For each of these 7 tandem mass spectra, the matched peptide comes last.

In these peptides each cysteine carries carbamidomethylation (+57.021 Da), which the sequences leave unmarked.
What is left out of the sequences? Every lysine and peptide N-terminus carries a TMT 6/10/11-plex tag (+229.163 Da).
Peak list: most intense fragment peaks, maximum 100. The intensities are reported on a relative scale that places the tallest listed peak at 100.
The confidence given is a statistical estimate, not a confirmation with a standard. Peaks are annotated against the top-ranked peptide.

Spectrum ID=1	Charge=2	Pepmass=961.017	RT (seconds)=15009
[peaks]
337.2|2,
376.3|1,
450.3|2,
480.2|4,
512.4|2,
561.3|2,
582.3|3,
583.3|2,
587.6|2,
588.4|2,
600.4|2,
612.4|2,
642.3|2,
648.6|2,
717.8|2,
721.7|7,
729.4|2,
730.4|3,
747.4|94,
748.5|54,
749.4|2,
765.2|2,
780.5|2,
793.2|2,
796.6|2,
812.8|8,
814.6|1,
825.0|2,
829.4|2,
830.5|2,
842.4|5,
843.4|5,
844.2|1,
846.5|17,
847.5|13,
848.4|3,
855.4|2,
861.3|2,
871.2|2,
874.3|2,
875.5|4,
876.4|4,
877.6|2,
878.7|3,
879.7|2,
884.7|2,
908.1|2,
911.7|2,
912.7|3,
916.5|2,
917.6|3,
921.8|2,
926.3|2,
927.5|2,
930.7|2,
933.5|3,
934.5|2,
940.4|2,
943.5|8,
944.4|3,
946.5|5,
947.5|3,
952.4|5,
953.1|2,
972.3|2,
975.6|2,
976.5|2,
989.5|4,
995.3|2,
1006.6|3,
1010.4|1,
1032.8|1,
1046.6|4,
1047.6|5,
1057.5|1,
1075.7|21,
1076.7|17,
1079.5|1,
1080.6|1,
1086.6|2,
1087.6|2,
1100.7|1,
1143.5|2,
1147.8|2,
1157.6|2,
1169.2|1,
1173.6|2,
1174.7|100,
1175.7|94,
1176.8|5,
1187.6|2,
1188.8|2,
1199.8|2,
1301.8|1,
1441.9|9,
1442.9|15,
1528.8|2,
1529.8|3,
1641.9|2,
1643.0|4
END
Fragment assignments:
480.2 y4
747.4 y7 +PGL
846.5 y8 +V
1046.6 y10 +AE
875.5 b7
946.5 b8 +A
1075.7 b9 +E
1174.7 b10 +V
1441.9 b13 +PGL
729.4 y7-H2O
730.4 y7-NH3
1047.6 a9
748.5 y7 13C
947.5 b8 13C
1076.7 b9 13C
Leading candidate: SLMSGGLAEVPGLSINF (very strong, 99%)

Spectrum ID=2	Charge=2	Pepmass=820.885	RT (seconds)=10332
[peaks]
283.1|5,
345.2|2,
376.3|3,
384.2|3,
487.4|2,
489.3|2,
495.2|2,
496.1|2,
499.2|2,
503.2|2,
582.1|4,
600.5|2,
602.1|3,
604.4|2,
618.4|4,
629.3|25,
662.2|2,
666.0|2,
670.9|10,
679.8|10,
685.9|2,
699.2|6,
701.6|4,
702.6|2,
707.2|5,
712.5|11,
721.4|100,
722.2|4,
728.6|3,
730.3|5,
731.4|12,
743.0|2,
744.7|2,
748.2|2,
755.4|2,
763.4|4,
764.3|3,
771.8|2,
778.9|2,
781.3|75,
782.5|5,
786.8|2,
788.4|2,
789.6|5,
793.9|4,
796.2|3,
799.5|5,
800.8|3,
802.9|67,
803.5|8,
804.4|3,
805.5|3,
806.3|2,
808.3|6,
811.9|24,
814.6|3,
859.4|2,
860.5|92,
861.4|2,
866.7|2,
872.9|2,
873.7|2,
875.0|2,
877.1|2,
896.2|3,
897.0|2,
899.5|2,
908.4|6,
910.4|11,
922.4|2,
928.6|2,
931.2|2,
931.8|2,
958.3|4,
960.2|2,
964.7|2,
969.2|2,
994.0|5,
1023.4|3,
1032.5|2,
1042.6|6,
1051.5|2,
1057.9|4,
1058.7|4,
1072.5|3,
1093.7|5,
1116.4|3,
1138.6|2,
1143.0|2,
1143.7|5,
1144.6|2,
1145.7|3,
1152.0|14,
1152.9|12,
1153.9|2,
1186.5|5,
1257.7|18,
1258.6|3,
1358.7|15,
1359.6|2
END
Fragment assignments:
283.1 y2 +TY
384.2 y3 +T
781.3 y7
910.4 y8 +E
1023.4 y9 +L
618.4 b3 +CID
731.4 b4 +L
860.5 b5 +E
1072.5 b7 +PD
1186.5 b8 +N
1257.7 b9 +A
1358.7 b10 +T
811.9 precursor-H2O++
782.5 y7 13C
861.4 b5 13C
1258.6 b9 13C
1359.6 b10 13C
Leading candidate: CIDLEPDNATTY (very strong, 99%)

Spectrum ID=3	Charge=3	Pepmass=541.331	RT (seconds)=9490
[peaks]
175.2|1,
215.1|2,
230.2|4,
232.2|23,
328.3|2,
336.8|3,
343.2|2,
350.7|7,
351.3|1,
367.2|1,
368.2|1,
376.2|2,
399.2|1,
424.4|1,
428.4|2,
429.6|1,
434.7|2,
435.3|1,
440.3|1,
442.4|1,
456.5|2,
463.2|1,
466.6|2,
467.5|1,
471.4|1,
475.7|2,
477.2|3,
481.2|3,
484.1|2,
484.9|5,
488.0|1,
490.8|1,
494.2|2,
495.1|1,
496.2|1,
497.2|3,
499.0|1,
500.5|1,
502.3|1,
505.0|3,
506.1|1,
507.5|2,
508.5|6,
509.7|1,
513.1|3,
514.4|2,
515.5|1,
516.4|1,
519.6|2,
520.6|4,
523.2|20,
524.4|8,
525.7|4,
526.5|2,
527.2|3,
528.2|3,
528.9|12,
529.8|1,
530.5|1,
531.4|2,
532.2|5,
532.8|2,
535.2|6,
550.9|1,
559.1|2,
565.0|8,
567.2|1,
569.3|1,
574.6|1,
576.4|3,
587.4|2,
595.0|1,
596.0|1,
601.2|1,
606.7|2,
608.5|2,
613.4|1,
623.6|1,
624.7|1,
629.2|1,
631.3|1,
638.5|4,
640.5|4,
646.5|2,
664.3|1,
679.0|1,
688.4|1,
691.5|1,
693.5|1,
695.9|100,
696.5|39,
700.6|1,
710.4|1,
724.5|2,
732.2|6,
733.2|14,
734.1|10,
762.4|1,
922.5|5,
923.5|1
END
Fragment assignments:
232.2 y2 +GR
494.2 y4 +FD
922.5 y8
640.5 y9++ +K
343.2 b1 +L
508.5 b5++
565.0 b6++ +I
638.5 b7++ +F
695.9 b8++ +D
724.5 b9++ +G
477.2 y4-NH3
923.5 y8 13C
Leading candidate: LKPAFIFDGR (very strong, 99%)

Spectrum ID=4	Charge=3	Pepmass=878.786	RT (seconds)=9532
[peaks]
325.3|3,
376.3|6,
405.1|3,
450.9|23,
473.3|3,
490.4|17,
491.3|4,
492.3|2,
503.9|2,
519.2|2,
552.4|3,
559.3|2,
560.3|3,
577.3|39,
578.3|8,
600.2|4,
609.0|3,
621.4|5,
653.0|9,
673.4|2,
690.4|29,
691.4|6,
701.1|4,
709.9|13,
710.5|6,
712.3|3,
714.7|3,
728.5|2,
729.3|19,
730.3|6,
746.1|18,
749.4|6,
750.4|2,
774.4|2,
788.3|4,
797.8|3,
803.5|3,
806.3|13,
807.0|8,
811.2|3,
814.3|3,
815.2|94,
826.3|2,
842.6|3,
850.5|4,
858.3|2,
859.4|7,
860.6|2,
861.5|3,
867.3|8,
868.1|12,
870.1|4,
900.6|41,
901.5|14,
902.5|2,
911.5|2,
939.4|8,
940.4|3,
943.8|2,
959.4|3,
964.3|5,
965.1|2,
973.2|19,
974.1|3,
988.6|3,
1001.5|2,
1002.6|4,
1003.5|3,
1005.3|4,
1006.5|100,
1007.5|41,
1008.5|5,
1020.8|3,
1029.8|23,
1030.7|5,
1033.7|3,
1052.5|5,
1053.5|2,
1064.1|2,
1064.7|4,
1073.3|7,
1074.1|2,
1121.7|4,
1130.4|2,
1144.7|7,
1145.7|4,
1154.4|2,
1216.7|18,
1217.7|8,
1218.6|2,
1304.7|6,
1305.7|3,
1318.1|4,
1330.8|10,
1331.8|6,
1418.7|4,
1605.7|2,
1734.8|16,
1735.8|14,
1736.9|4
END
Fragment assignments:
376.3 y1 +K
490.4 y2 +N
577.3 y3 +S
690.4 y4 +L
900.6 y6 +PI
450.9 y6++
1144.7 y8 +DE
1304.7 y9 +C
653.0 y9++
1418.7 y10 +N
709.9 y10++
815.2 y12++ +PL
621.4 b3 +VYE
749.4 b4 +Q
1006.5 b6 +EQ
1216.7 b8 +PL
1330.8 b9 +N
746.1 b10++ +C
1605.7 b11 +D
1734.8 b12 +E
868.1 b12++
973.2 b14++ +PI
559.3 y3-H2O
988.6 b6-H2O
850.5 a5
806.3 y12-H2O++ or y12-NH3++
1029.8 b15++ or y7
491.3 y2 13C
578.3 y3 13C
691.4 y4 13C
750.4 b4 13C
901.5 y6 13C
1145.7 y8 13C
1217.7 b8 13C
1305.7 y9 13C
1331.8 b9 13C
1735.8 b12 13C
Leading candidate: VYEQEQPLNCDEPILSNK (very strong, 99%)

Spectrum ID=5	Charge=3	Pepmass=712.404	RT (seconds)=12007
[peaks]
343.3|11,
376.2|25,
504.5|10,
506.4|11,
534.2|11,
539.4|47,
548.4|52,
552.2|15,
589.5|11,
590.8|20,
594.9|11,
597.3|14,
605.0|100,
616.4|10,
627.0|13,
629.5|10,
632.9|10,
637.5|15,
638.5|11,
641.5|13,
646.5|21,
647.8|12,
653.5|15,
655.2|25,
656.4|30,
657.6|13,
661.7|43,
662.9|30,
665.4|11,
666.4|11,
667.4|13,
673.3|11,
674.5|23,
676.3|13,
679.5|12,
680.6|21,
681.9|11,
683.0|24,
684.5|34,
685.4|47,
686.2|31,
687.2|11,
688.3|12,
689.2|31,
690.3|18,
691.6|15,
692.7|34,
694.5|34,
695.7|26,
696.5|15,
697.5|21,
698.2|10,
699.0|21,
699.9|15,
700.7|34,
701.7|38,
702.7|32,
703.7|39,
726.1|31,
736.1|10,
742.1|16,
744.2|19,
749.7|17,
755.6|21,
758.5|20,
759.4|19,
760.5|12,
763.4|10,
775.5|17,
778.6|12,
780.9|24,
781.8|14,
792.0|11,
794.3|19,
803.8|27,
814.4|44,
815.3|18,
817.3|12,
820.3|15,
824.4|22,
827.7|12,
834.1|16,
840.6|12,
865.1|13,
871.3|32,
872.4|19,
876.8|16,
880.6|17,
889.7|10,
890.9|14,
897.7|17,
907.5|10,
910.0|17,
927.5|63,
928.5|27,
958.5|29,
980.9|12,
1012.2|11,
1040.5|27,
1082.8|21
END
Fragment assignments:
685.4 y7
814.4 y8 +E
927.5 y9 +I
1040.5 y10 +L
589.5 y11++ +H
632.9 y12++ +S
689.2 y13++ +I
958.5 b7
548.4 b8++ +H
605.0 b9++ +L
661.7 b10++ +I
726.1 b11++ +E
910.0 b15++
667.4 y7-H2O
815.3 y8 13C
928.5 y9 13C
Leading candidate: TAVQEISHLIEPLASAAR (very strong, 99%)

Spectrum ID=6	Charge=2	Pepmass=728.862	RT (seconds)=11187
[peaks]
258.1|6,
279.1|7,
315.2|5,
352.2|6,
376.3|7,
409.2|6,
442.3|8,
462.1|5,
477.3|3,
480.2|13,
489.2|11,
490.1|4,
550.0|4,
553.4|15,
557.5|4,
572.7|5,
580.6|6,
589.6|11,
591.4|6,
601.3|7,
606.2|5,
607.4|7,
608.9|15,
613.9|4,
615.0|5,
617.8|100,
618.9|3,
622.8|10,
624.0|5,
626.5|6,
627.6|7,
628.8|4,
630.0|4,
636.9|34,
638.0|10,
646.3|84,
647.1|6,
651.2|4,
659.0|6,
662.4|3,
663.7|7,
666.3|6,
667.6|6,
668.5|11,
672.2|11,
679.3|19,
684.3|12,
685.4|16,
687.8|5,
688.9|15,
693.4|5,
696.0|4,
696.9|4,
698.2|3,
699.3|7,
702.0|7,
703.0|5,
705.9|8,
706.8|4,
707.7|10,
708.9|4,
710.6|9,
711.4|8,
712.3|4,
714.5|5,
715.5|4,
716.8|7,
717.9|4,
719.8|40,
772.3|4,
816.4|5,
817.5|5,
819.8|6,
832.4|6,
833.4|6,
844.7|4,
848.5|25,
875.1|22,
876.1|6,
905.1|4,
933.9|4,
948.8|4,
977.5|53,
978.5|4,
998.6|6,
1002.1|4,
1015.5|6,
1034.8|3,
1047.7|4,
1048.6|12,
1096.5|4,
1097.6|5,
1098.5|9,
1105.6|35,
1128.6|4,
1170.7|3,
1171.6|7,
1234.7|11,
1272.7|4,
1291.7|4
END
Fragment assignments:
352.2 y3 +EGF
480.2 y4 +Q
772.3 y6 +YE
1015.5 y8 +DQ
1128.6 y9 +L
442.3 b2 +VL
557.5 b3 +D
685.4 b4 +Q
848.5 b5 +Y
977.5 b6 +E
1105.6 b7 +Q
1234.7 b8 +E
1291.7 b9 +G
591.4 y5-H2O
668.5 b4-NH3
719.8 precursor-H2O++
978.5 b6 13C
Leading candidate: VLDQYEQEGF (very strong, 99%)

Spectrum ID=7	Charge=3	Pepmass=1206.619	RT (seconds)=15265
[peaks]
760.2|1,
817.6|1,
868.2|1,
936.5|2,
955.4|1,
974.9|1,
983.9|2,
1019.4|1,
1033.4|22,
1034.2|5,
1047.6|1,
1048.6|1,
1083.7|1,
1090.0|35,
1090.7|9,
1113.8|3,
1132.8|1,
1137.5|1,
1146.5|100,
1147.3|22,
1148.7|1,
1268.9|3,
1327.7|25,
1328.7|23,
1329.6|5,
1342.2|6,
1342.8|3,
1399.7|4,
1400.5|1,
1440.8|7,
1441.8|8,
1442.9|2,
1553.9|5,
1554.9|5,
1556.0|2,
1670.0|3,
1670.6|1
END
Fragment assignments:
1327.7 y11
1440.8 y12 +L
1553.9 y13 +L
1033.4 b17++
1090.0 b18++ +L
1146.5 b19++ +L
1342.2 b22++ +PFF
1399.7 b23++ +D
1328.7 y11 13C
1441.8 y12 13C
1554.9 y13 13C
Leading candidate: HLEEPLSLQELDTSSGVLLPFFDPDTNIVY (strong, 90%)

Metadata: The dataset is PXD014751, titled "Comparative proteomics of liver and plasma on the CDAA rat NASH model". Species of origin: Rattus norvegicus. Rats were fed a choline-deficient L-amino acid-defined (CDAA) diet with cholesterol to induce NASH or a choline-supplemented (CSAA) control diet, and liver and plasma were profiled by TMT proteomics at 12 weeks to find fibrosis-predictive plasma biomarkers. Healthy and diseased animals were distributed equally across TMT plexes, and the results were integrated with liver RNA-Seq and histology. Sample details: strain: Han Wistar (RjHan:WI); time: 12 weeks on diet; diet: CDAA and CSAA animals mixed in one TMT plex. For digestion, trypsin was used. The measurements used Orbitrap Fusion Lumos as the mass spectrometer and CID for fragmentation. Fragment masses are of low resolution, good to about 0.5 m/z.